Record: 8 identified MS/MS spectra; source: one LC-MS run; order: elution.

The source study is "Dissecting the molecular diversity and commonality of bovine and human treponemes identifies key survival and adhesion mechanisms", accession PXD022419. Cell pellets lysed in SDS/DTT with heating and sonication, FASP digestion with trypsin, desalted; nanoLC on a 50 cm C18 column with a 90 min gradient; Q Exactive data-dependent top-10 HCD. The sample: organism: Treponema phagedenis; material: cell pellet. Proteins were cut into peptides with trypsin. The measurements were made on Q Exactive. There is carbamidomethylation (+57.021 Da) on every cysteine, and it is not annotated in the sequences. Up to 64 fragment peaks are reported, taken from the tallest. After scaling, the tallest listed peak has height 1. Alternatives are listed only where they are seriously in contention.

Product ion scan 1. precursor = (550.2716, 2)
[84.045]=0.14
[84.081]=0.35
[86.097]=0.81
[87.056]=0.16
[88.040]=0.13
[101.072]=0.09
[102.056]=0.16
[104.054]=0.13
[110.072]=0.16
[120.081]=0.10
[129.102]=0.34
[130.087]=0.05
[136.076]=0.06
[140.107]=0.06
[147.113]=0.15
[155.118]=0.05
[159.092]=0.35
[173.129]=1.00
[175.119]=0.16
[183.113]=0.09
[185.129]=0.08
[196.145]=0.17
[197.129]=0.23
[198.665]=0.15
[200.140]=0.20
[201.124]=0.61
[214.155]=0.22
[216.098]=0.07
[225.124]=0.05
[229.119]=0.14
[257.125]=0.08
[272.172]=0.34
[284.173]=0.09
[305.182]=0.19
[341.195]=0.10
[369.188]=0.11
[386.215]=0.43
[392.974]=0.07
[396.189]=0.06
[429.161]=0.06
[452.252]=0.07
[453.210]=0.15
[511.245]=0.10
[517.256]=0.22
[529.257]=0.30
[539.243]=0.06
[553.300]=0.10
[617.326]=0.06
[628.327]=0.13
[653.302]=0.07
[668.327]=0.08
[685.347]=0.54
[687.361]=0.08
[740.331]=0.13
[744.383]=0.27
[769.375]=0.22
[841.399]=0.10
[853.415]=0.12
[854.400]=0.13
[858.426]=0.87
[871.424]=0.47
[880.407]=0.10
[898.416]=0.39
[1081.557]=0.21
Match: VEWGVGMGHK - 99%
Bonds covered: 7 of 9
What each peak is:
[84.045]=0.14 <Imm-E-H2O>
[84.081]=0.35 <Imm-K-NH3>
[86.097]=0.81 <?>
[87.056]=0.16 <?>
[88.040]=0.13 <?>
[101.072]=0.09 <?>
[102.056]=0.16 <Imm-E>
[104.054]=0.13 <Imm-M>
[110.072]=0.16 <Imm-H>
[120.081]=0.10 <?>
[129.102]=0.34 <y1-H2O>
[130.087]=0.05 <y1-NH3>
[136.076]=0.06 <?>
[140.107]=0.06 <?>
[147.113]=0.15 <y1>
[155.118]=0.05 <?>
[159.092]=0.35 <Imm-W>
[173.129]=1.00 <?>
[175.119]=0.16 <?>
[183.113]=0.09 <?>
[185.129]=0.08 <?>
[196.145]=0.17 <?>
[197.129]=0.23 <?>
[198.665]=0.15 <?>
[200.140]=0.20 <?>
[201.124]=0.61 <a2>
[214.155]=0.22 <?>
[216.098]=0.07 <?>
[225.124]=0.05 <?>
[229.119]=0.14 <b2>
[257.125]=0.08 <?>
[272.172]=0.34 <?>
[284.173]=0.09 <y2>
[305.182]=0.19 <?>
[341.195]=0.10 <y3>
[369.188]=0.11 <?>
[386.215]=0.43 <?>
[392.974]=0.07 <?>
[396.189]=0.06 <?>
[429.161]=0.06 <?>
[452.252]=0.07 <?>
[453.210]=0.15 <?>
[511.245]=0.10 <?>
[517.256]=0.22 <?>
[529.257]=0.30 <y5>
[539.243]=0.06 <?>
[553.300]=0.10 <?>
[617.326]=0.06 <?>
[628.327]=0.13 <y6>
[653.302]=0.07 <?>
[668.327]=0.08 <y7-NH3>
[685.347]=0.54 <y7>
[687.361]=0.08 <?>
[740.331]=0.13 <?>
[744.383]=0.27 <?>
[769.375]=0.22 <?>
[841.399]=0.10 <?>
[853.415]=0.12 <?>
[854.400]=0.13 <y8-NH3>
[858.426]=0.87 <?>
[871.424]=0.47 <y8>
[880.407]=0.10 <?>
[898.416]=0.39 <?>
[1081.557]=0.21 <?>
Likely also present: QINGGLMPGGR/2 at m/z 550.29, with 175.119 y1 | 386.215 y4 | 517.256 y5 | 687.361 y7 | 744.383 y8 | 858.426 y9

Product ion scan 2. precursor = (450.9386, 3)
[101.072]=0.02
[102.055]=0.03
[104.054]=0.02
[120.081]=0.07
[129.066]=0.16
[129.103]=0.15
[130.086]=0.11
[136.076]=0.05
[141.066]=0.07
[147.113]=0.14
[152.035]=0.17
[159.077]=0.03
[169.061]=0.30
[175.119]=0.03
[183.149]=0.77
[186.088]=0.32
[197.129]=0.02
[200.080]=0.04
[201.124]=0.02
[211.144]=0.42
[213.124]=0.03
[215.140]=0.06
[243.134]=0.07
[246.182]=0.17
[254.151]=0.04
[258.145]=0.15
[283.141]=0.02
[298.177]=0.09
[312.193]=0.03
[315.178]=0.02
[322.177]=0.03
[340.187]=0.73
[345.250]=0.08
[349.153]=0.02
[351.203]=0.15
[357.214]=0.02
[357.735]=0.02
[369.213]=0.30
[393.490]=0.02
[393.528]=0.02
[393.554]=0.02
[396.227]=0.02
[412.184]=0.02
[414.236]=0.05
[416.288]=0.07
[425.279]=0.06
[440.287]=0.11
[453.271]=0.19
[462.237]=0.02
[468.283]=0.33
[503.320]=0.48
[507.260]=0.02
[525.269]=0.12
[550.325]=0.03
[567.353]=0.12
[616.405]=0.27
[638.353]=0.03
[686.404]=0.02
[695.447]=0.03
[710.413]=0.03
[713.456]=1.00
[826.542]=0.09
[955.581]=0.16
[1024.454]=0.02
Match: GQPIEIPLSAVVK - 99%
Bonds covered: 11 of 12
What each peak is:
[101.072]=0.02 <Imm-Q>
[102.055]=0.03 <Imm-E>
[104.054]=0.02 <?>
[120.081]=0.07 <?>
[129.066]=0.16 <?>
[129.103]=0.15 <y1-H2O>
[130.086]=0.11 <y1-NH3>
[136.076]=0.05 <?>
[141.066]=0.07 <int SA-H2O>
[147.113]=0.14 <y1>
[152.035]=0.17 <?>
[159.077]=0.03 <int SA>
[169.061]=0.30 <b2-NH3>
[175.119]=0.03 <?>
[183.149]=0.77 <int PI-CO>
[186.088]=0.32 <b2>
[197.129]=0.02 <?>
[200.080]=0.04 <?>
[201.124]=0.02 <int LS>
[211.144]=0.42 <int PI>
[213.124]=0.03 <?>
[215.140]=0.06 <int IE-CO>
[243.134]=0.07 <int IE>
[246.182]=0.17 <y2>
[254.151]=0.04 <?>
[258.145]=0.15 <int SAV>
[283.141]=0.02 <b3>
[298.177]=0.09 <int PLS>
[312.193]=0.03 <?>
[315.178]=0.02 <?>
[322.177]=0.03 <int PIE-H2O>
[340.187]=0.73 <int PIE>
[345.250]=0.08 <y3>
[349.153]=0.02 <?>
[351.203]=0.15 <?>
[357.214]=0.02 <int SAVV>
[357.735]=0.02 <?>
[369.213]=0.30 <int PLSA>
[393.490]=0.02 <?>
[393.528]=0.02 <?>
[393.554]=0.02 <?>
[396.227]=0.02 <b4>
[412.184]=0.02 <?>
[414.236]=0.05 <?>
[416.288]=0.07 <y4>
[425.279]=0.06 <?>
[440.287]=0.11 <?>
[453.271]=0.19 <int PIEI>
[462.237]=0.02 <?>
[468.283]=0.33 <int PLSAV>
[503.320]=0.48 <y5>
[507.260]=0.02 <b5-H2O>
[525.269]=0.12 <b5>
[550.325]=0.03 <int PIEIP>
[567.353]=0.12 <int PLSAVV>
[616.405]=0.27 <y6>
[638.353]=0.03 <b6>
[686.404]=0.02 <?>
[695.447]=0.03 <y7-H2O>
[710.413]=0.03 <?>
[713.456]=1.00 <y7>
[826.542]=0.09 <y8>
[955.581]=0.16 <y9>
[1024.454]=0.02 <?>

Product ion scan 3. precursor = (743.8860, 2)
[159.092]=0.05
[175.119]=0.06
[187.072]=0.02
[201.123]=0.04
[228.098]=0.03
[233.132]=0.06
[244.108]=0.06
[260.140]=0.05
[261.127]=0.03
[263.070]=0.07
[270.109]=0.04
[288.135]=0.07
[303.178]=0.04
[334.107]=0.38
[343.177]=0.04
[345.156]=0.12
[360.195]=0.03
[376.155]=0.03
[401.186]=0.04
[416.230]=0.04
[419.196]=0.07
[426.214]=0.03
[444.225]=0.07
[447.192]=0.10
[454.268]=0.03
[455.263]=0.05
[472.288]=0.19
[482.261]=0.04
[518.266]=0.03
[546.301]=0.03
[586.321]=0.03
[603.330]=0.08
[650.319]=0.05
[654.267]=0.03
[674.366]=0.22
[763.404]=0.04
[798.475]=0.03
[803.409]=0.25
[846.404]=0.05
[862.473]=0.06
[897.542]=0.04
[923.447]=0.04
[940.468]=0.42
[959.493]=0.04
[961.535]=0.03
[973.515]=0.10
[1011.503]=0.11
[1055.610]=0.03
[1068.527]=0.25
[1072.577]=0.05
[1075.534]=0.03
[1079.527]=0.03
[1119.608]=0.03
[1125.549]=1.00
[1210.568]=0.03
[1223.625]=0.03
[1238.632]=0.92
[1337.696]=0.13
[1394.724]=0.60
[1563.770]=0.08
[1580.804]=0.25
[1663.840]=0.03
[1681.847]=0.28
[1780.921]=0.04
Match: FGYSAVVLGLGEM(ox)K - 90%
Bonds covered: 5 of 13
What each peak is:
[159.092]=0.05 <?>
[175.119]=0.06 <?>
[187.072]=0.02 <?>
[201.123]=0.04 <?>
[228.098]=0.03 <?>
[233.132]=0.06 <?>
[244.108]=0.06 <?>
[260.140]=0.05 <?>
[261.127]=0.03 <?>
[263.070]=0.07 <?>
[270.109]=0.04 <?>
[288.135]=0.07 <?>
[303.178]=0.04 <?>
[334.107]=0.38 <?>
[343.177]=0.04 <?>
[345.156]=0.12 <?>
[360.195]=0.03 <?>
[376.155]=0.03 <?>
[401.186]=0.04 <?>
[416.230]=0.04 <?>
[419.196]=0.07 <?>
[426.214]=0.03 <?>
[444.225]=0.07 <?>
[447.192]=0.10 <?>
[454.268]=0.03 <?>
[455.263]=0.05 <?>
[472.288]=0.19 <?>
[482.261]=0.04 <?>
[518.266]=0.03 <?>
[546.301]=0.03 <?>
[586.321]=0.03 <y6-CH4SO>
[603.330]=0.08 <?>
[650.319]=0.05 <y6>
[654.267]=0.03 <?>
[674.366]=0.22 <?>
[763.404]=0.04 <y7>
[798.475]=0.03 <y8-CH4SO>
[803.409]=0.25 <?>
[846.404]=0.05 <?>
[862.473]=0.06 <y8>
[897.542]=0.04 <y9-CH4SO>
[923.447]=0.04 <?>
[940.468]=0.42 <?>
[959.493]=0.04 <?>
[961.535]=0.03 <y9>
[973.515]=0.10 <?>
[1011.503]=0.11 <?>
[1055.610]=0.03 <y11-CH4SO>
[1068.527]=0.25 <?>
[1072.577]=0.05 <?>
[1075.534]=0.03 <?>
[1079.527]=0.03 <?>
[1119.608]=0.03 <y11>
[1125.549]=1.00 <?>
[1210.568]=0.03 <?>
[1223.625]=0.03 <?>
[1238.632]=0.92 <?>
[1337.696]=0.13 <?>
[1394.724]=0.60 <?>
[1563.770]=0.08 <?>
[1580.804]=0.25 <?>
[1663.840]=0.03 <?>
[1681.847]=0.28 <?>
[1780.921]=0.04 <?>
Likely also present: ADM(ox)LVTWGVLGGAHEAMPTVR/3 at m/z 743.04, with 175.119 y1 | 187.072 b2 | 334.107 b3 | 447.192 b4 | 472.288 y4 | 603.330 y5 | 674.366 y6 | 803.409 y7 | 940.468 y8 | 1011.503 y9 | 1068.527 y10 | 1125.549 y11 | 1238.632 y12 | 1337.696 y13 | 1394.724 y14 | 1580.804 y15 | 1681.847 y16 | 1780.921 y17

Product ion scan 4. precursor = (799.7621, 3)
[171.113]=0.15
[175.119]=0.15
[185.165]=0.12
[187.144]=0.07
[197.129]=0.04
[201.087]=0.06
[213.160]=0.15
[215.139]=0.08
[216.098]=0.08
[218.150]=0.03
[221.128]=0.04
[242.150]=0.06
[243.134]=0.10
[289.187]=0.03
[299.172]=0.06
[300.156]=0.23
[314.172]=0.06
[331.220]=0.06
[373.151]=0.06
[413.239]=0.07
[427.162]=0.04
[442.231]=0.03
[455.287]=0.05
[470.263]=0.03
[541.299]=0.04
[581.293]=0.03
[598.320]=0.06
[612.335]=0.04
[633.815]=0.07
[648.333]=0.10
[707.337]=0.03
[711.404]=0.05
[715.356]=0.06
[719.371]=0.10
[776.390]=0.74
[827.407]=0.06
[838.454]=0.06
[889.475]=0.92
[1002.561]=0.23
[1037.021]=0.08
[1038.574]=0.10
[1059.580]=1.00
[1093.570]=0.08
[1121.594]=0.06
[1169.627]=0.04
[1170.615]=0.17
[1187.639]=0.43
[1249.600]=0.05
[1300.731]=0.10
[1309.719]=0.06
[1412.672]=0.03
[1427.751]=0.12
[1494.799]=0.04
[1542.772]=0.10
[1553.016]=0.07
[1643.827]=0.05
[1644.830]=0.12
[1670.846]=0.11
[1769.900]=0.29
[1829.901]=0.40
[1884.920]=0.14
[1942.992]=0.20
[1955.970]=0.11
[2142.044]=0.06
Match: LVLEIWTDGTVRPEDALAEAAK - 90%
Bonds covered: 9 of 21
What each peak is:
[171.113]=0.15 <?>
[175.119]=0.15 <?>
[185.165]=0.12 <a2>
[187.144]=0.07 <?>
[197.129]=0.04 <?>
[201.087]=0.06 <?>
[213.160]=0.15 <b2>
[215.139]=0.08 <?>
[216.098]=0.08 <?>
[218.150]=0.03 <y2>
[221.128]=0.04 <?>
[242.150]=0.06 <?>
[243.134]=0.10 <?>
[289.187]=0.03 <y3>
[299.172]=0.06 <?>
[300.156]=0.23 <?>
[314.172]=0.06 <int LAE>
[331.220]=0.06 <?>
[373.151]=0.06 <?>
[413.239]=0.07 <?>
[427.162]=0.04 <?>
[442.231]=0.03 <?>
[455.287]=0.05 <b4>
[470.263]=0.03 <?>
[541.299]=0.04 <?>
[581.293]=0.03 <?>
[598.320]=0.06 <?>
[612.335]=0.04 <?>
[633.815]=0.07 <?>
[648.333]=0.10 <?>
[707.337]=0.03 <?>
[711.404]=0.05 <?>
[715.356]=0.06 <?>
[719.371]=0.10 <?>
[776.390]=0.74 <?>
[827.407]=0.06 <?>
[838.454]=0.06 <?>
[889.475]=0.92 <?>
[1002.561]=0.23 <?>
[1037.021]=0.08 <?>
[1038.574]=0.10 <?>
[1059.580]=1.00 <?>
[1093.570]=0.08 <?>
[1121.594]=0.06 <?>
[1169.627]=0.04 <?>
[1170.615]=0.17 <y11>
[1187.639]=0.43 <?>
[1249.600]=0.05 <?>
[1300.731]=0.10 <?>
[1309.719]=0.06 <?>
[1412.672]=0.03 <?>
[1427.751]=0.12 <y14>
[1494.799]=0.04 <?>
[1542.772]=0.10 <y15>
[1553.016]=0.07 <?>
[1643.827]=0.05 <y16>
[1644.830]=0.12 <?>
[1670.846]=0.11 <?>
[1769.900]=0.29 <?>
[1829.901]=0.40 <y17>
[1884.920]=0.14 <?>
[1942.992]=0.20 <y18>
[1955.970]=0.11 <?>
[2142.044]=0.06 <?>
Likely also present: VAELQGILGASATVDR/2 at m/z 800.44, with 171.113 b2 | 175.119 y1 | 300.156 b3 | 413.239 b4 | 541.299 b5 | 598.320 b6 | 648.333 y6 | 711.404 b7 | 719.371 y7 | 776.390 y8 | 889.475 y9 | 1002.561 y10 | 1059.580 y11 | 1187.639 y12 | 1300.731 y13

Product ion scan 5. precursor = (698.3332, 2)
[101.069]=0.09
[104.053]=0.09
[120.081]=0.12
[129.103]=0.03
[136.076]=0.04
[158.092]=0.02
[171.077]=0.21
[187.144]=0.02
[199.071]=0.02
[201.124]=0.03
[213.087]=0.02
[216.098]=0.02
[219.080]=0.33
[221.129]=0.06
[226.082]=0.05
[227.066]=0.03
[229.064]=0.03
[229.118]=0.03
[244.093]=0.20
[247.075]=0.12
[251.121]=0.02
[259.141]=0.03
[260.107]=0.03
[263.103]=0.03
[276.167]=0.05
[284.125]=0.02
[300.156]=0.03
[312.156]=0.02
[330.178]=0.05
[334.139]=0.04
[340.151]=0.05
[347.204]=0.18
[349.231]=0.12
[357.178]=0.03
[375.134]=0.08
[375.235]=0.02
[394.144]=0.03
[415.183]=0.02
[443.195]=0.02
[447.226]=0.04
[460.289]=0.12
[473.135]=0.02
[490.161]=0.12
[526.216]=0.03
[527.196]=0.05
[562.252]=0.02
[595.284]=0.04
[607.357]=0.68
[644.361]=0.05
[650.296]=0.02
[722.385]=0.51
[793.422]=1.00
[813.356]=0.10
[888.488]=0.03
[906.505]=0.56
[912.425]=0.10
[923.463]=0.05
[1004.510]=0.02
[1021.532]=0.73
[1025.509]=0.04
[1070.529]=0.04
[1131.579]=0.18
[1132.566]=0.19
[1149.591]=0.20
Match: DMQDLADFIATR - 99%
Bonds covered: 9 of 11
What each peak is:
[101.069]=0.09 <?>
[104.053]=0.09 <Imm-M>
[120.081]=0.12 <Imm-F>
[129.103]=0.03 <?>
[136.076]=0.04 <?>
[158.092]=0.02 <y1-NH3>
[171.077]=0.21 <?>
[187.144]=0.02 <?>
[199.071]=0.02 <?>
[201.124]=0.03 <int DL-CO>
[213.087]=0.02 <?>
[216.098]=0.02 <int QD-CO>
[219.080]=0.33 <a2>
[221.129]=0.06 <?>
[226.082]=0.05 <?>
[227.066]=0.03 <?>
[229.064]=0.03 <b2-H2O>
[229.118]=0.03 <int DL>
[244.093]=0.20 <int QD>
[247.075]=0.12 <b2>
[251.121]=0.02 <?>
[259.141]=0.03 <y2-NH3>
[260.107]=0.03 <int MQ>
[263.103]=0.03 <int DF>
[276.167]=0.05 <y2>
[284.125]=0.02 <?>
[300.156]=0.03 <int DLA>
[312.156]=0.02 <?>
[330.178]=0.05 <y3-NH3>
[334.139]=0.04 <int ADF>
[340.151]=0.05 <?>
[347.204]=0.18 <y3>
[349.231]=0.12 <?>
[357.178]=0.03 <int QDL>
[375.134]=0.08 <b3>
[375.235]=0.02 <?>
[394.144]=0.03 <?>
[415.183]=0.02 <int DLAD>
[443.195]=0.02 <?>
[447.226]=0.04 <int LADF>
[460.289]=0.12 <y4>
[473.135]=0.02 <b4-NH3>
[490.161]=0.12 <b4>
[526.216]=0.03 <?>
[527.196]=0.05 <?>
[562.252]=0.02 <?>
[595.284]=0.04 <?>
[607.357]=0.68 <y5>
[644.361]=0.05 <?>
[650.296]=0.02 <?>
[722.385]=0.51 <y6>
[793.422]=1.00 <y7>
[813.356]=0.10 <?>
[888.488]=0.03 <y8-H2O>
[906.505]=0.56 <y8>
[912.425]=0.10 <?>
[923.463]=0.05 <?>
[1004.510]=0.02 <y9-NH3>
[1021.532]=0.73 <y9>
[1025.509]=0.04 <?>
[1070.529]=0.04 <?>
[1131.579]=0.18 <y10-H2O>
[1132.566]=0.19 <y10-NH3>
[1149.591]=0.20 <y10>
Likely also present: HASLDALSGAFLVYCDLSR/3 at m/z 699.01, with 375.235 y3 | 595.284 b6 | 650.296 y5 | 813.356 y6 | 912.425 y7 | 923.463 b10 | 1025.509 y8 | 1070.529 b11

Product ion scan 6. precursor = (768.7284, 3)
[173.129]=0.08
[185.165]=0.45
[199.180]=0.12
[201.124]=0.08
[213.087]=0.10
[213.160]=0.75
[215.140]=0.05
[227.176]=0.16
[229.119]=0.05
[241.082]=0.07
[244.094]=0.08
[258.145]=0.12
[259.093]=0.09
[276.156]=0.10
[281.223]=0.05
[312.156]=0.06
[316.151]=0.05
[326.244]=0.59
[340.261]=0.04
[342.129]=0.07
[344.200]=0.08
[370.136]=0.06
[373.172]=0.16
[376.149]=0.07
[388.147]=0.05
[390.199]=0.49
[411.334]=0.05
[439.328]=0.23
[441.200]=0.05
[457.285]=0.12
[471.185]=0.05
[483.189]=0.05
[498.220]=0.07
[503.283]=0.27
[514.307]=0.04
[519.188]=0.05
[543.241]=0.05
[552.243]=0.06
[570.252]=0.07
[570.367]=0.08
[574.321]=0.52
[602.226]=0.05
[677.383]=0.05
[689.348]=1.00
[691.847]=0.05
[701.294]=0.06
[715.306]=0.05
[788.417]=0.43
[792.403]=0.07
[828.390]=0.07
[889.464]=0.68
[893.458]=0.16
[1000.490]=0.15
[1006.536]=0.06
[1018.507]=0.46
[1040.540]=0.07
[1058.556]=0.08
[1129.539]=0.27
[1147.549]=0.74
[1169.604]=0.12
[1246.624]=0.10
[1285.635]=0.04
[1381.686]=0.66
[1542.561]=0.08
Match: VIILMGSGADTVEETVDALNEK - 99%
Bonds covered: 14 of 21
What each peak is:
[173.129]=0.08 <int TV-CO>
[185.165]=0.45 <a2>
[199.180]=0.12 <int II-CO>
[201.124]=0.08 <int TV>
[213.087]=0.10 <?>
[213.160]=0.75 <b2>
[215.140]=0.05 <?>
[227.176]=0.16 <int II>
[229.119]=0.05 <int VE>
[241.082]=0.07 <int EE-H2O>
[244.094]=0.08 <int NE>
[258.145]=0.12 <y2-H2O>
[259.093]=0.09 <int EE>
[276.156]=0.10 <y2>
[281.223]=0.05 <?>
[312.156]=0.06 <?>
[316.151]=0.05 <int DTV>
[326.244]=0.59 <b3>
[340.261]=0.04 <int IIL>
[342.129]=0.07 <?>
[344.200]=0.08 <?>
[370.136]=0.06 <?>
[373.172]=0.16 <y3-NH3>
[376.149]=0.07 <?>
[388.147]=0.05 <?>
[390.199]=0.49 <y3>
[411.334]=0.05 <a4>
[439.328]=0.23 <b4>
[441.200]=0.05 <?>
[457.285]=0.12 <?>
[471.185]=0.05 <?>
[483.189]=0.05 <?>
[498.220]=0.07 <?>
[503.283]=0.27 <y4>
[514.307]=0.04 <?>
[519.188]=0.05 <?>
[543.241]=0.05 <?>
[552.243]=0.06 <?>
[570.252]=0.07 <?>
[570.367]=0.08 <b5>
[574.321]=0.52 <y5>
[602.226]=0.05 <?>
[677.383]=0.05 <?>
[689.348]=1.00 <y6>
[691.847]=0.05 <?>
[701.294]=0.06 <?>
[715.306]=0.05 <?>
[788.417]=0.43 <y7>
[792.403]=0.07 <?>
[828.390]=0.07 <?>
[889.464]=0.68 <y8>
[893.458]=0.16 <?>
[1000.490]=0.15 <y9-H2O>
[1006.536]=0.06 <?>
[1018.507]=0.46 <y9>
[1040.540]=0.07 <b11-H2O>
[1058.556]=0.08 <b11>
[1129.539]=0.27 <y10-H2O>
[1147.549]=0.74 <y10>
[1169.604]=0.12 <?>
[1246.624]=0.10 <y11>
[1285.635]=0.04 <?>
[1381.686]=0.66 <?>
[1542.561]=0.08 <?>
Likely also present: FGYDLTLIPDYLTDEATTKK/3 at m/z 768.73, with 483.189 b4 | 677.383 y6 | 893.458 y8 | 1006.536 y9 | 1169.604 y10 | 1381.686 y12

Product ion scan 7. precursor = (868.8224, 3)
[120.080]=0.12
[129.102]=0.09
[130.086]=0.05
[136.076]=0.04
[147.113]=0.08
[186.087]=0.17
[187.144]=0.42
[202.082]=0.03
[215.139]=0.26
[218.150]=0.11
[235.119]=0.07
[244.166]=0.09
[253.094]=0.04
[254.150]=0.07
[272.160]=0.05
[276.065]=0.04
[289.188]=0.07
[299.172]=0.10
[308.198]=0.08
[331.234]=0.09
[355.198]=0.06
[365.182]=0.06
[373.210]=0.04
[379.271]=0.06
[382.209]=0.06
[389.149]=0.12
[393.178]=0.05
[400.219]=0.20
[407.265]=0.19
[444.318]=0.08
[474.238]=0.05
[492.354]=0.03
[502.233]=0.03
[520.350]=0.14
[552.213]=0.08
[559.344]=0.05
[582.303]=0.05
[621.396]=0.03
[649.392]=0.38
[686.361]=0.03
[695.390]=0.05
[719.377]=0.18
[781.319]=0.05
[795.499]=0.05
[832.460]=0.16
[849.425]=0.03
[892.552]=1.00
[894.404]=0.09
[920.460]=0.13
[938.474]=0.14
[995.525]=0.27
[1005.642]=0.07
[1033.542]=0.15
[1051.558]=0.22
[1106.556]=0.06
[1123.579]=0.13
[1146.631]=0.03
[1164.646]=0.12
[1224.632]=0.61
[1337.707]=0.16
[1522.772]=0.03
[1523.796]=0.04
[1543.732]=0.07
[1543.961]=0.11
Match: EQVPHLYALLNSSFIPPLVIEPK - 90%
Bonds covered: 9 of 22
What each peak is:
[120.080]=0.12 <Imm-F>
[129.102]=0.09 <y1-H2O>
[130.086]=0.05 <y1-NH3>
[136.076]=0.04 <Imm-Y>
[147.113]=0.08 <y1>
[186.087]=0.17 <?>
[187.144]=0.42 <?>
[202.082]=0.03 <?>
[215.139]=0.26 <?>
[218.150]=0.11 <?>
[235.119]=0.07 <?>
[244.166]=0.09 <y2>
[253.094]=0.04 <?>
[254.150]=0.07 <?>
[272.160]=0.05 <?>
[276.065]=0.04 <?>
[289.188]=0.07 <?>
[299.172]=0.10 <?>
[308.198]=0.08 <int IPP>
[331.234]=0.09 <?>
[355.198]=0.06 <y3-H2O>
[365.182]=0.06 <?>
[373.210]=0.04 <y3>
[379.271]=0.06 <?>
[382.209]=0.06 <?>
[389.149]=0.12 <?>
[393.178]=0.05 <?>
[400.219]=0.20 <?>
[407.265]=0.19 <int PPLV>
[444.318]=0.08 <?>
[474.238]=0.05 <?>
[492.354]=0.03 <?>
[502.233]=0.03 <?>
[520.350]=0.14 <int PPLVI>
[552.213]=0.08 <?>
[559.344]=0.05 <?>
[582.303]=0.05 <int PHLYA>
[621.396]=0.03 <?>
[649.392]=0.38 <int PPLVIE>
[686.361]=0.03 <b6-H2O>
[695.390]=0.05 <int PHLYAL>
[719.377]=0.18 <?>
[781.319]=0.05 <?>
[795.499]=0.05 <y7>
[832.460]=0.16 <?>
[849.425]=0.03 <b7-H2O>
[892.552]=1.00 <y8>
[894.404]=0.09 <?>
[920.460]=0.13 <b8-H2O>
[938.474]=0.14 <b8>
[995.525]=0.27 <?>
[1005.642]=0.07 <y9>
[1033.542]=0.15 <b9-H2O>
[1051.558]=0.22 <b9>
[1106.556]=0.06 <?>
[1123.579]=0.13 <?>
[1146.631]=0.03 <b10-H2O>
[1164.646]=0.12 <b10>
[1224.632]=0.61 <?>
[1337.707]=0.16 <?>
[1522.772]=0.03 <?>
[1523.796]=0.04 <?>
[1543.732]=0.07 <?>
[1543.961]=0.11 <?>
Likely also present: TLGQITQYLCDIIAK/2 at m/z 868.97, with 215.139 b2 | 218.150 y2 | 272.160 b3 | 331.234 y3 | 400.219 b4 | 444.318 y4 | 559.344 y5 | 719.377 y6 | 832.460 y7 | 995.525 y8 | 1123.579 y9 | 1224.632 y10

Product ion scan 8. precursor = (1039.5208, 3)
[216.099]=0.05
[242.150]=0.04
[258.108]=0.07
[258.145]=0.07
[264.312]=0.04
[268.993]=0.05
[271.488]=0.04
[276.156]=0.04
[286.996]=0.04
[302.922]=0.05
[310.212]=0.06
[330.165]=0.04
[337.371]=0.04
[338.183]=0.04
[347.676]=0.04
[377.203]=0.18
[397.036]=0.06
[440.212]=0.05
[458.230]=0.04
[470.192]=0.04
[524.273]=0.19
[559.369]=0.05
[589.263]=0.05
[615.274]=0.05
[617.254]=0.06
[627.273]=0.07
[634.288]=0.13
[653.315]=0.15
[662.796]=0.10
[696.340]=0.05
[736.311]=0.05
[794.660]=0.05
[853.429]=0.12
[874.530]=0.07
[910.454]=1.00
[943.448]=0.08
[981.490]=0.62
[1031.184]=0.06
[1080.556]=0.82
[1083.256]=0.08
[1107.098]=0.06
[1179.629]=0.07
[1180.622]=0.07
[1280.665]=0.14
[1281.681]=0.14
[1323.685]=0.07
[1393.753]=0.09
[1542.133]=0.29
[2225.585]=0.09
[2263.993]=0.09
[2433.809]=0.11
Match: AVSDNFFTENQAASQLLTVVAGSLEFTEK - 90%
Bonds covered: 13 of 28
What each peak is:
[216.099]=0.05 <int SQ>
[242.150]=0.04 <int QL>
[258.108]=0.07 <?>
[258.145]=0.07 <b3>
[264.312]=0.04 <?>
[268.993]=0.05 <?>
[271.488]=0.04 <?>
[276.156]=0.04 <y2>
[286.996]=0.04 <?>
[302.922]=0.05 <?>
[310.212]=0.06 <?>
[330.165]=0.04 <int SLE>
[337.371]=0.04 <?>
[338.183]=0.04 <?>
[347.676]=0.04 <?>
[377.203]=0.18 <y3>
[397.036]=0.06 <?>
[440.212]=0.05 <?>
[458.230]=0.04 <?>
[470.192]=0.04 <b5-NH3>
[524.273]=0.19 <y4>
[559.369]=0.05 <?>
[589.263]=0.05 <?>
[615.274]=0.05 <?>
[617.254]=0.06 <b6-NH3>
[627.273]=0.07 <?>
[634.288]=0.13 <b6>
[653.315]=0.15 <y5>
[662.796]=0.10 <?>
[696.340]=0.05 <?>
[736.311]=0.05 <?>
[794.660]=0.05 <?>
[853.429]=0.12 <y7>
[874.530]=0.07 <?>
[910.454]=1.00 <y8>
[943.448]=0.08 <?>
[981.490]=0.62 <y9>
[1031.184]=0.06 <?>
[1080.556]=0.82 <y10>
[1083.256]=0.08 <?>
[1107.098]=0.06 <?>
[1179.629]=0.07 <y11>
[1180.622]=0.07 <?>
[1280.665]=0.14 <y12>
[1281.681]=0.14 <?>
[1323.685]=0.07 <?>
[1393.753]=0.09 <y13>
[1542.133]=0.29 <?>
[2225.585]=0.09 <?>
[2263.993]=0.09 <?>
[2433.809]=0.11 <?>